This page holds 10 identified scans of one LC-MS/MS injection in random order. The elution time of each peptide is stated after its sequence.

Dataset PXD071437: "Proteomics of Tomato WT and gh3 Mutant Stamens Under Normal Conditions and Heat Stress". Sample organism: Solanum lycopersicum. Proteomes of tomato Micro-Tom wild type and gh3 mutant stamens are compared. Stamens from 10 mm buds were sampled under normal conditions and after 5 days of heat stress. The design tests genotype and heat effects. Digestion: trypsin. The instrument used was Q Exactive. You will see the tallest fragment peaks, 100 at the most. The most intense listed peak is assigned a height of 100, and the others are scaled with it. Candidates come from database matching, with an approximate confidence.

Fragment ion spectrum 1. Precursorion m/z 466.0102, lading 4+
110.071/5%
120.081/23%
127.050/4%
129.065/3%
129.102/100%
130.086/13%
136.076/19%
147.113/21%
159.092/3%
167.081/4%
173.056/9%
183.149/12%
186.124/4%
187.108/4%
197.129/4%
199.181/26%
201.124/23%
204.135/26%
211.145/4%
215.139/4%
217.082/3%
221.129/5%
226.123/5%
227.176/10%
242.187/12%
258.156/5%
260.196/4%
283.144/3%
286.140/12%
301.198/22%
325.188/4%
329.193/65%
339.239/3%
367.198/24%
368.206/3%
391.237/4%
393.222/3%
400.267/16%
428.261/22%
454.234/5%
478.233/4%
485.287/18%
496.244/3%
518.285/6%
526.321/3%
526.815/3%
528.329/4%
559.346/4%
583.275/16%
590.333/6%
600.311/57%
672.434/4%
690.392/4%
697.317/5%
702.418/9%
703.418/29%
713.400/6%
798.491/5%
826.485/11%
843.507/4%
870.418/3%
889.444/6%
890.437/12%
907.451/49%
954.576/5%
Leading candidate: RTAVGDLLKPLNSEYGK, probability 0.99
Peaks accounted for: 129.102 y1-H2O, 130.086 y1-NH3, 136.076 immonium Y, 147.113 y1, 173.056 internal GD, 183.149 internal PL-CO, 186.124 y2-H2O, 187.108 y2-NH3, 199.181 internal LL-CO, 204.135 y2, 211.145 internal PL, 217.082 internal SE, 227.176 internal LL, 242.187 internal LK, 258.156 b2, 286.140 internal GDL, 301.198 a3, 325.188 internal PLN, 329.193 b3, 339.239 internal LKP, 367.198 y3, 400.267 a4, 428.261 b4, 454.234 y8²⁺, 478.233 y4-H2O, 485.287 b5, 496.244 y4, 518.285 y9²⁺, 526.321 b10²⁺, 583.275 y5, 600.311 b6, 697.317 y6, 713.400 b7, 798.491 a8, 826.485 b8, 889.444 y8-H2O, 890.437 y8-NH3, 907.451 y8, 954.576 b9
Recorded at 63.7 min

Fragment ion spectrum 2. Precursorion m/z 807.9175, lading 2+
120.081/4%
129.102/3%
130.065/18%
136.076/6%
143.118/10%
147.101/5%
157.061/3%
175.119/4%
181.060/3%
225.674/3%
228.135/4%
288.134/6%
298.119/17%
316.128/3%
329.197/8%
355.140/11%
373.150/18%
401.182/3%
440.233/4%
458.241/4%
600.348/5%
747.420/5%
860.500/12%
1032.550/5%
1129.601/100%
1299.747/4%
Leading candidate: EWGIPGDLFGTLPGR, probability 0.99
Peaks accounted for: 120.081 immonium F, 175.119 y1, 288.134 a2, 298.119 b2-H2O, 316.128 b2, 329.197 y3, 355.140 b3-H2O, 373.150 b3, 600.348 y6, 747.420 y7, 860.500 y8, 1032.550 y10, 1129.601 y11
Recorded at 99.3 min

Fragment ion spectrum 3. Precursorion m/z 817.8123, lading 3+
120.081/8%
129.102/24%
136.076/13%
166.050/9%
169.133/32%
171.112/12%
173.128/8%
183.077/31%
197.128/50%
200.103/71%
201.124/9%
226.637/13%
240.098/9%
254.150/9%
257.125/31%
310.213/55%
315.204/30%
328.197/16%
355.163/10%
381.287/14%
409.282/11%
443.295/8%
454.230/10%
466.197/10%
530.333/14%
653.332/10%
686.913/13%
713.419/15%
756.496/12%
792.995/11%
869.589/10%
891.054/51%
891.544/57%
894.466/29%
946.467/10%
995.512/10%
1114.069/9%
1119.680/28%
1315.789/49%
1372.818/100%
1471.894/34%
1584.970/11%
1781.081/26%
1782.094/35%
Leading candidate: AQGVDTVPVLVGPVSYLLLSKPAK, probability 0.99
Peaks accounted for: 129.102 y1-H2O, 136.076 immonium Y, 169.133 internal VP-CO, 183.077 b2-NH3, 197.128 internal VP, 200.103 b2, 201.124 y2-NH3, 240.098 b3-NH3, 254.150 internal VGP, 257.125 b3, 310.213 internal PVL, 315.204 y3, 409.282 internal VPVL, 443.295 y4, 530.333 y5, 653.332 b7-H2O, 686.913 y13²⁺, 756.496 y7, 792.995 y15²⁺, 869.589 y8, 891.054 y17²⁺, 1119.680 y10, 1315.789 y12, 1372.818 y13, 1471.894 y14, 1584.970 y15, 1781.081 y17, 1782.094 y17 iso1
Recorded at 106.8 min

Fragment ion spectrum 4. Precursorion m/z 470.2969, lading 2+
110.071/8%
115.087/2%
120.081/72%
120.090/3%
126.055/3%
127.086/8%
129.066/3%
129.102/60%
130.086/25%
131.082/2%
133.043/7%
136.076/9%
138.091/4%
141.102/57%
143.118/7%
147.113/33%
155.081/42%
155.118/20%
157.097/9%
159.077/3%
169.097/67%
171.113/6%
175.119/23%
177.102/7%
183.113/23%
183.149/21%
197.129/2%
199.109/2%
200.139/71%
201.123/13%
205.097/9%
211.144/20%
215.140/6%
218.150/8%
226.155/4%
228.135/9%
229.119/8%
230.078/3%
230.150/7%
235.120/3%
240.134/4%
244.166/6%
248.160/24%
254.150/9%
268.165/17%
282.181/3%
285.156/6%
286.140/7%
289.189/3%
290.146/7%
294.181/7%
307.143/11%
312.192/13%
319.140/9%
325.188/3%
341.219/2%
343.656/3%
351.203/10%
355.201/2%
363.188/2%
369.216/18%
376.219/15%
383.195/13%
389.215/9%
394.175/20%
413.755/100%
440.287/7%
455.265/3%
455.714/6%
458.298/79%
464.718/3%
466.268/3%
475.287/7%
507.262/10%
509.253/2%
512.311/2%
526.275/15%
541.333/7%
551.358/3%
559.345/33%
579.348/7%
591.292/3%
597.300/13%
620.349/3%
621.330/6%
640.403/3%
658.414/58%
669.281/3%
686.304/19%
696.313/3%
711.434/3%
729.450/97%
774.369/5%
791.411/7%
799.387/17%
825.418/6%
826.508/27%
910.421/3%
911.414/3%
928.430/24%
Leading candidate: IPAVTPLTK, probability 0.99
Peaks accounted for: 129.102 y1-H2O, 130.086 y1-NH3, 147.113 y1, 183.149 a2, 211.144 b2, 230.150 y2-H2O, 248.160 y2, 268.165 internal PAV, 282.181 b3, 294.181 internal TPL-H2O, 312.192 internal TPL, 369.216 internal PAVT, 413.755 y8²⁺, 440.287 y4-H2O, 458.298 y4, 466.268 internal PAVTP, 541.333 y5-H2O, 551.358 a6, 559.345 y5, 579.348 b6, 640.403 y6-H2O, 658.414 y6, 711.434 y7-H2O, 729.450 y7, 826.508 y8
Recorded at 51.9 min

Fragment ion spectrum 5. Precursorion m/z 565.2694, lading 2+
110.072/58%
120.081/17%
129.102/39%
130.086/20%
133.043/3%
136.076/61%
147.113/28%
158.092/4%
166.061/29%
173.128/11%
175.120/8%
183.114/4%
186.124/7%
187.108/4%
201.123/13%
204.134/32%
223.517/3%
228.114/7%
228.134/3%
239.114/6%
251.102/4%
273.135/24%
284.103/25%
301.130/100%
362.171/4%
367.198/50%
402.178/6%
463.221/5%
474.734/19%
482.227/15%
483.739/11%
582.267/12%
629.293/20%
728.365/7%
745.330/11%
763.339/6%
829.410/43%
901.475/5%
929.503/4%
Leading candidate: YHTVFDYGK, probability 0.99
Peaks accounted for: 110.072 immonium H, 120.081 immonium F, 129.102 y1-H2O, 130.086 y1-NH3, 136.076 immonium Y, 147.113 y1, 173.128 internal TV-CO, 183.114 internal TV-H2O, 186.124 y2-H2O, 187.108 y2-NH3, 201.123 internal TV, 204.134 y2, 239.114 internal HT, 273.135 a2, 301.130 b2, 362.171 internal VFD, 367.198 y3, 402.178 b3, 463.221 internal TVFD, 474.734 y8-H2O²⁺, 482.227 y4, 483.739 y8²⁺, 629.293 y5, 728.365 y6, 745.330 b6-H2O, 763.339 b6, 829.410 y7
Recorded at 48.4 min

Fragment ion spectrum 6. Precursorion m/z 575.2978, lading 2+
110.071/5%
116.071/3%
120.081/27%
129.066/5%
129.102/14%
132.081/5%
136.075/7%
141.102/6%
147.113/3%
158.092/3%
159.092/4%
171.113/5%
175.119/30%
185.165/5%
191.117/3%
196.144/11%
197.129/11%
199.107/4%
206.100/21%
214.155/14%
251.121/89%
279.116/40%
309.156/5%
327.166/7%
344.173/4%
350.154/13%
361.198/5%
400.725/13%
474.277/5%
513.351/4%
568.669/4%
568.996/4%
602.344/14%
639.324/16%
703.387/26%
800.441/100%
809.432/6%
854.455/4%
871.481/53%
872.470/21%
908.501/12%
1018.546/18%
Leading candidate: MFAPTQIWR, probability 0.99
Peaks accounted for: 120.081 immonium F, 158.092 y1-NH3, 159.092 immonium W, 171.113 internal PT-CO, 175.119 y1, 199.107 internal PT, 251.121 a2, 279.116 b2, 309.156 internal PTQ-H2O, 327.166 internal PTQ, 344.173 y2-NH3, 350.154 b3, 361.198 y2, 400.725 y6²⁺, 474.277 y3, 602.344 y4, 703.387 y5, 800.441 y6, 854.455 y7-NH3, 871.481 y7, 1018.546 y8
Recorded at 76.0 min

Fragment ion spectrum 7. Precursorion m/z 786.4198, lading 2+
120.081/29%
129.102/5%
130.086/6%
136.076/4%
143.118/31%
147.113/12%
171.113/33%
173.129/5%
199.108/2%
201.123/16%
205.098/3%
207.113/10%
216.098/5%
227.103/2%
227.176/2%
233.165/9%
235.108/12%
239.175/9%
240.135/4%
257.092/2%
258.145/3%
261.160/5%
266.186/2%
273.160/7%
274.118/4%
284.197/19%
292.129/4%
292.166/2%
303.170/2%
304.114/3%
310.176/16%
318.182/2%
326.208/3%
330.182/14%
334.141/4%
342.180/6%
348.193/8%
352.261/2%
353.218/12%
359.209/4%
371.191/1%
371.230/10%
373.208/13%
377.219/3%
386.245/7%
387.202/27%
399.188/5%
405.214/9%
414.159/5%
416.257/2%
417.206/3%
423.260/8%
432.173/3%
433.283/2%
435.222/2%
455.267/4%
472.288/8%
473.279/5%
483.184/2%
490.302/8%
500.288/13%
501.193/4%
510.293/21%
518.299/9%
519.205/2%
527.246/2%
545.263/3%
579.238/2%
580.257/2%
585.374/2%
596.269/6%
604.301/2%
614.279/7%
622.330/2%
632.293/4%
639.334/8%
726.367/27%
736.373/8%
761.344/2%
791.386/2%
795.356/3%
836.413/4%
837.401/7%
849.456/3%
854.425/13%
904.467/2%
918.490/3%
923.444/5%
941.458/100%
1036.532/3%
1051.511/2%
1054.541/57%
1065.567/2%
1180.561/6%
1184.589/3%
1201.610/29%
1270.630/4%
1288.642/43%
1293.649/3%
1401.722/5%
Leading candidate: GLLSFISQSESLYK, probability 0.99
Peaks accounted for: 120.081 immonium F, 129.102 y1-H2O, 130.086 y1-NH3, 136.076 immonium Y, 143.118 a2, 147.113 y1, 171.113 b2, 173.129 internal LS-CO, 201.123 internal LS, 207.113 internal SF-CO, 216.098 internal SQ, 227.176 internal LL, 233.165 internal FI-CO, 235.108 internal SF, 261.160 internal FI, 266.186 b3-H2O, 284.197 b3, 292.166 y2-H2O, 304.114 internal SES, 310.176 y2, 330.182 internal LSF-H2O, 348.193 internal LSF, 353.218 b4-H2O, 371.230 b4, 423.260 y3, 432.173 internal SQSE, 435.222 internal SFIS, 490.302 a5, 500.288 b5-H2O, 510.293 y4, 518.299 b5, 639.334 y5, 726.367 y6, 836.413 y7-H2O, 837.401 y7-NH3, 854.425 y7, 923.444 y8-H2O, 941.458 y8, 1036.532 y9-H2O, 1054.541 y9, 1184.589 y10-NH3, 1201.610 y10, 1270.630 y11-H2O, 1288.642 y11, 1401.722 y12
Further peaks fit a co-eluting peptide: HLVGGSANISDEIFGEFIVPEK (3+), giving 373.208 y3, 622.330 b7, 736.373 b8, 849.456 b9, 918.490 y8, 1051.511 b11, 1065.567 y9, 1180.561 b12, 1293.649 b13
Recorded at 96.7 min

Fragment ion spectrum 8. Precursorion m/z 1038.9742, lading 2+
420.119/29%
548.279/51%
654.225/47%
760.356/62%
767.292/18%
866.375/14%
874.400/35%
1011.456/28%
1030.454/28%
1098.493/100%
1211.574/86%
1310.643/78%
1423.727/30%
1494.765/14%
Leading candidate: C(cam)SGDYAIVISHNPDNGTTR, probability 0.99
Peaks accounted for: 420.119 b4, 548.279 y5, 654.225 b6, 760.356 y7, 866.375 b8, 874.400 y8, 1011.456 y9, 1030.454 precursor-NH3²⁺, 1098.493 y10, 1211.574 y11, 1310.643 y12, 1423.727 y13, 1494.765 y14
Recorded at 49.5 min

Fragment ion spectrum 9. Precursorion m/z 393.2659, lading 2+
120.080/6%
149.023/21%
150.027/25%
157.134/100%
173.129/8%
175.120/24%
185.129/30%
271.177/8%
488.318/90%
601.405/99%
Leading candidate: ALLSLLR, probability 0.95
Peaks accounted for: 157.134 a2, 175.120 y1, 185.129 b2, 271.177 y2-NH3, 488.318 y4, 601.405 y5
Recorded at 76.6 min

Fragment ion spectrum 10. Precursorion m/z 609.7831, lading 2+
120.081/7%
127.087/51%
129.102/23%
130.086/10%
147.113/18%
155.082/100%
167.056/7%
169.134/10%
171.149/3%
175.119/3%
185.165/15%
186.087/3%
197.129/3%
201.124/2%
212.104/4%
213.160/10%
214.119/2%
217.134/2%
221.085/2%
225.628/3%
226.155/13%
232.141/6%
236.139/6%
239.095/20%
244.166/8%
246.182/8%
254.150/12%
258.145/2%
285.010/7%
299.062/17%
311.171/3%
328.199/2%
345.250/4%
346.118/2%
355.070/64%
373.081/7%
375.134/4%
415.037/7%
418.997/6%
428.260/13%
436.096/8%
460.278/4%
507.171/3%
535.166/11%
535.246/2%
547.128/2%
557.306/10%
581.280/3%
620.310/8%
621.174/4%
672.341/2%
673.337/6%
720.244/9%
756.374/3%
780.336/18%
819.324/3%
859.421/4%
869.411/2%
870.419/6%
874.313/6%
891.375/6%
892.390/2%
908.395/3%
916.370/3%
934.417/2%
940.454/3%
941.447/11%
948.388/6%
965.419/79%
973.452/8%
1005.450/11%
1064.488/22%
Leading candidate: GPVGQC(cam)C(cam)DVVK, probability 0.99
Peaks accounted for: 127.087 a2, 129.102 y1-H2O, 130.086 y1-NH3, 147.113 y1, 155.082 b2, 169.134 internal PV-CO, 186.087 internal GQ, 197.129 internal PV, 226.155 a3, 236.139 b3-H2O, 246.182 y2, 254.150 b3, 311.171 b4, 345.250 y3, 346.118 internal GQC(cam), 375.134 internal C(cam)DV, 436.096 internal C(cam)C(cam)D, 460.278 y4, 535.166 internal C(cam)C(cam)DV, 581.280 y10²⁺, 620.310 y5, 780.336 y6, 874.313 b8, 891.375 y7-NH3, 908.395 y7, 948.388 y8-NH3, 965.419 y8, 1064.488 y9
Recorded at 33.3 min